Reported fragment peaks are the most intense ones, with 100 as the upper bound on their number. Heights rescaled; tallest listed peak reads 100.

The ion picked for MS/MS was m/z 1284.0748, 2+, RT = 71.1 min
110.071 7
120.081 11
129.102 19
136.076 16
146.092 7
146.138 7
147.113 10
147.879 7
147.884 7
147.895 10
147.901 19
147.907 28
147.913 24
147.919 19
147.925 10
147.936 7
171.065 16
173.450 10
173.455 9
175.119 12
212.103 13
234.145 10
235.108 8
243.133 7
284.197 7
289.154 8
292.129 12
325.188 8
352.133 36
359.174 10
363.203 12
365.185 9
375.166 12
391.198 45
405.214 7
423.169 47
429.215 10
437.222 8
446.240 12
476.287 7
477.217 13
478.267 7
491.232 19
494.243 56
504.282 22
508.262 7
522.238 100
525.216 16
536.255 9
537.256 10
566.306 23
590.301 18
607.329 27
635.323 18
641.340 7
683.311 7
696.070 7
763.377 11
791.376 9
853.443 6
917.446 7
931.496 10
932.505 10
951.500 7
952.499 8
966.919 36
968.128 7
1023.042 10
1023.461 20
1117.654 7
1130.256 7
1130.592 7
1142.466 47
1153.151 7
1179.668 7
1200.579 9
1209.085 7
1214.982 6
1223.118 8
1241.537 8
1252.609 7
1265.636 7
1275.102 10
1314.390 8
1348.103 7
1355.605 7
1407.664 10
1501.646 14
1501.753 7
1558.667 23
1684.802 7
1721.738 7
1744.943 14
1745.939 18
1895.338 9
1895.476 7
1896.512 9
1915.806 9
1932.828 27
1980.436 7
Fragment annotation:
y1+ +K: 147.113
y2+ +S: 234.145
y3+ +M: 365.185
y4+ +C(+57.02): 525.216
y10+: 1142.466
y11+ +V: 1241.537
y13+ +PY: 1501.646
y14+ +G: 1558.667
y15+ +Y: 1721.738
y17+ +PN: 1932.828
y17++: 966.919
y18++ +I: 1023.461
b3+ +MGY: 352.133
b4+ +A: 423.169
b5+ +V: 522.238
b6+ +I: 635.323
y1-H2O+: 129.102
y17-NH3+: 1915.806
a5+: 494.243
a6+: 607.329
AVI internal: 284.197
GYA internal: 292.129
IPN internal: 325.188
PNY internal: 375.166
GYAV internal: 391.198
imm Y: 136.076
Leading candidate: MGYAVIPNYGPYVGMENSVC(+57.02)MSK (very high, 99%)
Calculated monoisotopic mass: 2566.1365 Da; Protein: GCN5-related N-acetyltransferase (SMUL_3221, A0AA86AR47)

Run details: The study's record names Sulfurospirillum multivorans and Sulfurospirillum cavolei NBRC 109482. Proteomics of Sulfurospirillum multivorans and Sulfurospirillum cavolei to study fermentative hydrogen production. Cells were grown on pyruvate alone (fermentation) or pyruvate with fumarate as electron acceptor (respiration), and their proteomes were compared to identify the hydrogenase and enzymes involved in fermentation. Sample conditions: material: cells; extract: crude extract, short SDS gel cleanup. Peptides were generated by digestion with trypsin. The mass spectrometer used was Orbitrap Fusion, with HCD as the fragmentation method.